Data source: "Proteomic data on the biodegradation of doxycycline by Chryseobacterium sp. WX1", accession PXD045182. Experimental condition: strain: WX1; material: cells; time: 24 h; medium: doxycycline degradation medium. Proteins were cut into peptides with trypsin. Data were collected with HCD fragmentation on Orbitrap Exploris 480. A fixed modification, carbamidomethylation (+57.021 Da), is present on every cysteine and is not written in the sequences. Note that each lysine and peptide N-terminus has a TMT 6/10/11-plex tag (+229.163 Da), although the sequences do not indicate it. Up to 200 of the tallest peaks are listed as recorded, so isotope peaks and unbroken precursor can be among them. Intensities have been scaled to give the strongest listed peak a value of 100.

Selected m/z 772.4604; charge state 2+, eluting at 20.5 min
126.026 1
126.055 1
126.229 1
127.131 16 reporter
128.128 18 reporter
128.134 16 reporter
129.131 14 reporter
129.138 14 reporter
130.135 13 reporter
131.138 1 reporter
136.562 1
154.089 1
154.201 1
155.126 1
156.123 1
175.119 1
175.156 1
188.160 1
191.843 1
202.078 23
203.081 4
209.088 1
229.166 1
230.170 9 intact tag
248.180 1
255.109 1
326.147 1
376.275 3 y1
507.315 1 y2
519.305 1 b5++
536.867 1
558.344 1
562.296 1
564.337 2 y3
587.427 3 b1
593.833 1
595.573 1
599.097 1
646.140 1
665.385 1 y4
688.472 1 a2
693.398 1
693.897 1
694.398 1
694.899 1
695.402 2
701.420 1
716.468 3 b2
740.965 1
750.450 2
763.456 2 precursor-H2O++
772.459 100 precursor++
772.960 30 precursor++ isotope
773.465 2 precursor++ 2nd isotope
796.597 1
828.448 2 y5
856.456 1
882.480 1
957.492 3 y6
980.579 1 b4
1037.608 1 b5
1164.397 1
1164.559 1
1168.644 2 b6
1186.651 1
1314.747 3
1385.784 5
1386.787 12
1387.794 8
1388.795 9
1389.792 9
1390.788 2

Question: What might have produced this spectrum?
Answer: KEYTGMK - 99%

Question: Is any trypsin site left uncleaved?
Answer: 1 skipped, after K1.

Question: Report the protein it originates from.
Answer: Glutamate dehydrogenase (EG352_15625, A0A1Z3W798, Chryseobacterium indologenes), residues 46 to 52; number of other genes with the same peptide: 3.

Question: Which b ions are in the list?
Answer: b1, b2, b4, b5 and b6.

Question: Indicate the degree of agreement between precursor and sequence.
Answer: Error in ppm: +0.9 (calculated m/z 772.4597).